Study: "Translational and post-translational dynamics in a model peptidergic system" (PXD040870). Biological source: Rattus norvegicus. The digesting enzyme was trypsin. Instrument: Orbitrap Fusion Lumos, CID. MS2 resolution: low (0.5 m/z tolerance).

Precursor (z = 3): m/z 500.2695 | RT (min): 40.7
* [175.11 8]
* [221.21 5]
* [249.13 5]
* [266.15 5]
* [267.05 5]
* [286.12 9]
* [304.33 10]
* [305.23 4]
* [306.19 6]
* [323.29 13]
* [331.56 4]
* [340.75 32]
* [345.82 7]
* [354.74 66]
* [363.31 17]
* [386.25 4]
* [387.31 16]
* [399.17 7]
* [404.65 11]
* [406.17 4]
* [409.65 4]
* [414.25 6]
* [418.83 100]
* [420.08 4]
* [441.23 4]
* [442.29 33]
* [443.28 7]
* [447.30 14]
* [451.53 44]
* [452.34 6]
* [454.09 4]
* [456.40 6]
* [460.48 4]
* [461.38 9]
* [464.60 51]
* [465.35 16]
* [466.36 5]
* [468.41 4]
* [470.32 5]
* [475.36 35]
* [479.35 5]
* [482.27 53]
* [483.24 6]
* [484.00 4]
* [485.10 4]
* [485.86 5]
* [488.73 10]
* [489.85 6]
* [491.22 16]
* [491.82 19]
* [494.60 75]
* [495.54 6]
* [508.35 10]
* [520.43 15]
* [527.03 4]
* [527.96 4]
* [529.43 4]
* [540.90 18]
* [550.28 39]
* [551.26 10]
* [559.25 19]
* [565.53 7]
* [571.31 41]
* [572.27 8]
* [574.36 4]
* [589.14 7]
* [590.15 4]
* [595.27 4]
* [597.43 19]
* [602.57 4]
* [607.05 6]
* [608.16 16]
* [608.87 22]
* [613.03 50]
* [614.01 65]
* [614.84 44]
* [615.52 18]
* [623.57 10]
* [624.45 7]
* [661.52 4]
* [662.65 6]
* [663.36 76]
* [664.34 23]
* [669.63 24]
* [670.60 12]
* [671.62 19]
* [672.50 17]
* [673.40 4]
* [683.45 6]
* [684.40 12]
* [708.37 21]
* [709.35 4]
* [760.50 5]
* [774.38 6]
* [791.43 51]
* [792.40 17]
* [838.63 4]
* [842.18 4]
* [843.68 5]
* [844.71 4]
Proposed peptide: (+304.21)-HEHQLMLMR, probability 99%
Modified residues: a TMTpro tag on the N-terminus
Elemental formula: C58[13C]7H108N18[15N]2O16S2
Bond coverage: 8 of 8
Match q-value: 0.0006
Taxon: Rattus norvegicus
Stretches of unproven order: none
Peaks accounted for: 175.11: y1 | 286.12: b2²⁺ | 306.19: y2 | 354.74: b3²⁺ | 414.25: a1 | 418.83: b4²⁺ | 442.29: b1 | 443.28: b1 isotope | 464.60: y7²⁺ | 475.36: b5²⁺ | 494.60: precursor-H2O³⁺ | 520.43: y8-H2O²⁺ | 540.90: b6²⁺ | 550.28: y4 | 551.26: y4 isotope | 571.31: b2 | 572.27: b2 isotope | 597.43: b7²⁺ | 663.36: y5 | 664.34: y5 isotope | 708.37: b3 | 709.35: b3 isotope | 791.43: y6 | 792.40: y6 isotope